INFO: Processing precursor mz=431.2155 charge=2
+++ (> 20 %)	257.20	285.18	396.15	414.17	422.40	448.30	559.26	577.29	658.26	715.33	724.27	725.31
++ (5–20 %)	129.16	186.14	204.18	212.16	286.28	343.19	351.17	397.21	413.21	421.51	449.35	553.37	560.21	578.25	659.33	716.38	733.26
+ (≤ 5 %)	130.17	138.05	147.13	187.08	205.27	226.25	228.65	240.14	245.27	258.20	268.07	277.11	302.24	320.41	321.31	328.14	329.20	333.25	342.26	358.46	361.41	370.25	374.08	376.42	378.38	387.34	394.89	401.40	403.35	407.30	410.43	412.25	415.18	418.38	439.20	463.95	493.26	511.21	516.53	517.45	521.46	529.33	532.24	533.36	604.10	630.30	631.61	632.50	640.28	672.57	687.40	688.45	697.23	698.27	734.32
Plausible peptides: {"HFEPFGK": 0.99}
Modifications: none
Monoisotopic mass: 860.4181 Da
Precursor error: -1.9 ppm
Share of listed intensity explained: 77%
Bond coverage: 6 of 6
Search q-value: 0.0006
Protein: OSJNBa0020P07.8 protein (Os04g0118900, B9FD42)
Location: 114-120
Observed mass: 860.416 Da
Order not shown by the fragments: none
Ions assigned:
y1-H2O 129.16
y1 147.13
y2-H2O 186.14
y2 204.18
a2 257.20
b2 285.18
y3-H2O 333.25
y3 351.17
b3-H2O 396.15
b3-H2O iso1 397.21
b3 414.17
b3 iso1 415.18
precursor-H2O++ 422.40
y4 448.30
y4 iso1 449.35
b4 511.21
y5 577.29
y5 iso1 578.25
a5 630.30
b5-H2O 640.28
b5 658.26
b5 iso1 659.33
b6-H2O 697.23
b6 715.33
b6 iso1 716.38
y6 724.27
y6 iso1 725.31

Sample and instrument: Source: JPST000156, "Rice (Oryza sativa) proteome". The sample was obtained from Oryza sativa. Sample details: material: undifferentiated cultured cells; extract: tryptic digest; fraction: IEF fraction 4. The sample was digested using trypsin. MS used: LTQ Orbitrap. Fragment tolerance: 0.5 m/z.